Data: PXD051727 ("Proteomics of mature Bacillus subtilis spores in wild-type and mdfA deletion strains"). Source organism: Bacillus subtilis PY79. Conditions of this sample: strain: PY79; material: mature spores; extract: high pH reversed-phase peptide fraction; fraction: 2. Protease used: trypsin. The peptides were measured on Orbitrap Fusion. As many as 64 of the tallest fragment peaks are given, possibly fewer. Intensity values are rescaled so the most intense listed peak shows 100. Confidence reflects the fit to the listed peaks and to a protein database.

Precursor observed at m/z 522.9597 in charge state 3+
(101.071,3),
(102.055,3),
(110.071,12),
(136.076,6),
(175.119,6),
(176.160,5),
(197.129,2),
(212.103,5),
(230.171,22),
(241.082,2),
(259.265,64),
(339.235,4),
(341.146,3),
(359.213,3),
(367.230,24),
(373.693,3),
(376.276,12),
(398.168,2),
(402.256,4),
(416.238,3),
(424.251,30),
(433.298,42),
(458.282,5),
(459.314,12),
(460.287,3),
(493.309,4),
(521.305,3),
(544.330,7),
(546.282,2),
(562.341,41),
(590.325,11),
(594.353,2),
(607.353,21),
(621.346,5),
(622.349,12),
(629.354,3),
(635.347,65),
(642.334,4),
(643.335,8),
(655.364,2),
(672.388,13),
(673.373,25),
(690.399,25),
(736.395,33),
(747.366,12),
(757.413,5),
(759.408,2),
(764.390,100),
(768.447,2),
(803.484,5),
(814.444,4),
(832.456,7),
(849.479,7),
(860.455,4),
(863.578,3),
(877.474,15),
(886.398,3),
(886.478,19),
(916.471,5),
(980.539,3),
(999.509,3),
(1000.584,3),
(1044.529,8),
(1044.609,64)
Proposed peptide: [TMT6plex]-HGPNELQEGK[TMT6plex] (0.99)
Modified residues: a TMT 6/10/11-plex tag on the N-terminus and a TMT 6/10/11-plex tag on K10
Calculated monoisotopic mass: 1565.8567 Da
Precursor error: +0.3 ppm
Matched intensity: 65%
Backbone bonds with an ion: 9 of 9
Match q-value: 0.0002
Observed mass: 1565.857 Da
Peak assignments:
(101.071,3) [imm. Q],
(102.055,3) [imm. E],
(110.071,12) [imm. H],
(136.076,6) [none],
(175.119,6) [none],
(176.160,5) [none],
(197.129,2) [none],
(212.103,5) [PN internal],
(230.171,22) [intact tag],
(241.082,2) [none],
(259.265,64) [none],
(339.235,4) [a1],
(341.146,3) [PNE internal],
(359.213,3) [none],
(367.230,24) [b1],
(373.693,3) [b5-18^2],
(376.276,12) [y1],
(398.168,2) [GPNE internal],
(402.256,4) [none],
(416.238,3) [none],
(424.251,30) [b2],
(433.298,42) [y2],
(458.282,5) [none],
(459.314,12) [none],
(460.287,3) [none],
(493.309,4) [a3],
(521.305,3) [b3],
(544.330,7) [y3-18],
(546.282,2) [none],
(562.341,41) [y3],
(590.325,11) [none],
(594.353,2) [none],
(607.353,21) [a4],
(621.346,5) [none],
(622.349,12) [none],
(629.354,3) [none],
(635.347,65) [b4],
(642.334,4) [none],
(643.335,8) [none],
(655.364,2) [none],
(672.388,13) [y4-18],
(673.373,25) [y4-17],
(690.399,25) [y4],
(736.395,33) [a5],
(747.366,12) [b5-17],
(757.413,5) [none],
(759.408,2) [none],
(764.390,100) [b5],
(768.447,2) [none],
(803.484,5) [y5],
(814.444,4) [none],
(832.456,7) [none],
(849.479,7) [a6],
(860.455,4) [b6-17],
(863.578,3) [none],
(877.474,15) [b6],
(886.398,3) [none],
(886.478,19) [none],
(916.471,5) [none],
(980.539,3) [none],
(999.509,3) [none],
(1000.584,3) [none],
(1044.529,8) [none],
(1044.609,64) [none]